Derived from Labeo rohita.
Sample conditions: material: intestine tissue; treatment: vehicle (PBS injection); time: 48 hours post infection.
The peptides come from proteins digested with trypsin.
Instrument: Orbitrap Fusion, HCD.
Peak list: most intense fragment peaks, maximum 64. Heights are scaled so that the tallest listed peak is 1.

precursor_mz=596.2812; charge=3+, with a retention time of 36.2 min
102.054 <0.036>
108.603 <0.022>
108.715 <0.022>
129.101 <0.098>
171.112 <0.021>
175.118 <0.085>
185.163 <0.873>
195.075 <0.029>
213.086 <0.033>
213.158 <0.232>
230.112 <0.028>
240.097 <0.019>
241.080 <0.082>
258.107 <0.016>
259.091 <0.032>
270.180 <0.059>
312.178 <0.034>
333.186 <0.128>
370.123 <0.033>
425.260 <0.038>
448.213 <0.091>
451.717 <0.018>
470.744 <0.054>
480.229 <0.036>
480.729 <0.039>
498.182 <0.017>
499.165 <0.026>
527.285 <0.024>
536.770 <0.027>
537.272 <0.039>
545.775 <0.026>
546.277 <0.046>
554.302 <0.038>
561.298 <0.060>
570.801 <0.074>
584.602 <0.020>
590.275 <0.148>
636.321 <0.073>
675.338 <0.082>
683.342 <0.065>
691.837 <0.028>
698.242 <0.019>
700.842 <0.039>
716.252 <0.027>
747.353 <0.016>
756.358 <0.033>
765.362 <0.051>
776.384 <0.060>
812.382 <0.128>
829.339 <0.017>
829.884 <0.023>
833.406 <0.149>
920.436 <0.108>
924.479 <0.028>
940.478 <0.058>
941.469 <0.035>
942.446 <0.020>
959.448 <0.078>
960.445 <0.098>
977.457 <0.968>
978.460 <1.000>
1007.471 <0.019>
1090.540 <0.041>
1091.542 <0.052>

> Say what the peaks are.
102.054: immonium E | 175.118: y1 | 230.112: a2 | 240.097: b2-H2O | 241.080: b2-NH3 | 258.107: b2 | 312.178: y2 | 370.123: b3-NH3 | 425.260: y3 | 470.744: y7++ | 498.182: b4-H2O | 499.165: b4-NH3 | 527.285: y8++ | 537.272: y4-NH3 | 554.302: y4 | 570.801: y9++ | 590.275: p-H2O+++ | 636.321: y10++ | 683.342: y5 | 691.837: y11-H2O++ | 700.842: y11++ | 716.252: b6-H2O | 756.358: y12-H2O++ | 765.362: y12++ | 812.382: y6 | 829.339: b7-H2O | 829.884: y13++ | 940.478: y7

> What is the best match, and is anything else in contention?
QEEEMSLKEEELHR - high
Another precursor seems to contribute: VIGSGTNLDSAR/2 at m/z 595.31, with 213.158: b2 | 270.180: b3 | 333.186: y3 | 448.213: y4 | 561.298: y5 | 675.338: y6 | 776.384: y7 | 833.406: y8 | 920.436: y9 | 977.457: y10 | 1090.540: y11